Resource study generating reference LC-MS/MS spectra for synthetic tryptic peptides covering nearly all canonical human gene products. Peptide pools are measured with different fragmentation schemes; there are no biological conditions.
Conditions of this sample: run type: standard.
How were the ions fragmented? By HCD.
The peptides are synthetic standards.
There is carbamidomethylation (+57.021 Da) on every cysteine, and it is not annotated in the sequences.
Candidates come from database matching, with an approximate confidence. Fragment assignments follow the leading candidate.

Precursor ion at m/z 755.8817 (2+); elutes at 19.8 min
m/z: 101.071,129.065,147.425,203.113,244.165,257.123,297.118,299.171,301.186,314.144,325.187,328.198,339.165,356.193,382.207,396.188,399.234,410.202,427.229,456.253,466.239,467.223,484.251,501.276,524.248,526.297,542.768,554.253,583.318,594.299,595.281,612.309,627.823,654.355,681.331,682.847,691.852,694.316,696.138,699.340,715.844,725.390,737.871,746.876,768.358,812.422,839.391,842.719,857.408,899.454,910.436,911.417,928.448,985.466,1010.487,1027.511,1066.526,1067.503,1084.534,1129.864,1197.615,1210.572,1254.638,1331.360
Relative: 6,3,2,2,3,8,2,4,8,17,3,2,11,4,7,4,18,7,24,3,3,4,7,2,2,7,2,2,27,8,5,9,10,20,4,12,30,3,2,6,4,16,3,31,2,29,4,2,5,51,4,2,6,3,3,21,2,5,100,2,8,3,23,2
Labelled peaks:
mz,ion
101.071,a2
129.065,b2
244.165,y2
257.123,b3
297.118,b4-NH3
299.171,int. QGL
301.186,y3
314.144,b4
356.193,int. QGLG
399.234,a5
410.202,b5-NH3
427.229,b5
456.253,a6
466.239,b6-H2O
467.223,b6-NH3
484.251,b6
526.297,y5
542.768,y12²⁺
583.318,y6
594.299,b7-H2O
595.281,b7-NH3
612.309,b7
627.823,y14²⁺
654.355,y7
681.331,b8-H2O
682.847,y15-H2O²⁺
691.852,y15²⁺
699.340,b8
725.390,y8
746.876,precursor-H2O²⁺
768.358,b9-H2O
812.422,y9
839.391,b10-H2O
857.408,b10
899.454,y10
910.436,b11-H2O
911.417,b11-NH3
928.448,b11
985.466,b12
1010.487,y11-NH3
1027.511,y11
1066.526,y12-H2O
1067.503,y12-NH3
1084.534,y12
1197.615,y13
1210.572,b14
1254.638,y14
Best match: GAQGLGQSSAAGPQGPK
Confidence: 0.99
Not ruled out: none close
Chemical formula: C62H103N21O23
Calculated mass: 1509.7536 Da
Mass error: -3.1 ppm
Stretches of unproven order: G1-A2, P13-Q14, P16-K17